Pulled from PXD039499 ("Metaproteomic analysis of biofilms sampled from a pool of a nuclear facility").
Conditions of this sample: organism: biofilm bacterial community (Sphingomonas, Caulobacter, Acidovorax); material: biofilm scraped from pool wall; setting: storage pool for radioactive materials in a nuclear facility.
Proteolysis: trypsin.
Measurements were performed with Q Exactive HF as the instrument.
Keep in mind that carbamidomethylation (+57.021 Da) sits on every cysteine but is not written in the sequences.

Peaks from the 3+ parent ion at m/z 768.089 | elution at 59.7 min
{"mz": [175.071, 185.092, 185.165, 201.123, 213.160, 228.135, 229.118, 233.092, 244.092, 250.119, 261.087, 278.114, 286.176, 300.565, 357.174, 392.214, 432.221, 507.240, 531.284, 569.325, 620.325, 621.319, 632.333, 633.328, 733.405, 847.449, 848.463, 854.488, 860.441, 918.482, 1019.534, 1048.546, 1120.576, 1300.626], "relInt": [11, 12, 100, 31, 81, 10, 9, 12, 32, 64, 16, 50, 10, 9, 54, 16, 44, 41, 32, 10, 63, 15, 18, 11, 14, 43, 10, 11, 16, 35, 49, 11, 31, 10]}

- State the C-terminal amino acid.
  Lysine, i.e. K.

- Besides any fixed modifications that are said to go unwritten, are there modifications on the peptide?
  No, none to report.

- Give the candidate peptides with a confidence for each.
  1) LVLDQITALNTTTANIIDSTGK (0.99)

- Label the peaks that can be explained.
  185.165 is a2; 213.160 is b2; 620.325 is y6; 357.174 is int(LDQ); 1019.534 is y10; 847.449 is y8; 507.240 is y5; 918.482 is y9; 244.092 is int(DQ); 1120.576 is y11; 201.123 is int(LD-CO); 392.214 is y4; 733.405 is y7; 854.488 is b8; 286.176 is int(ITA); 228.135 is int(LN); 569.325 is b5; 229.118 is int(LD)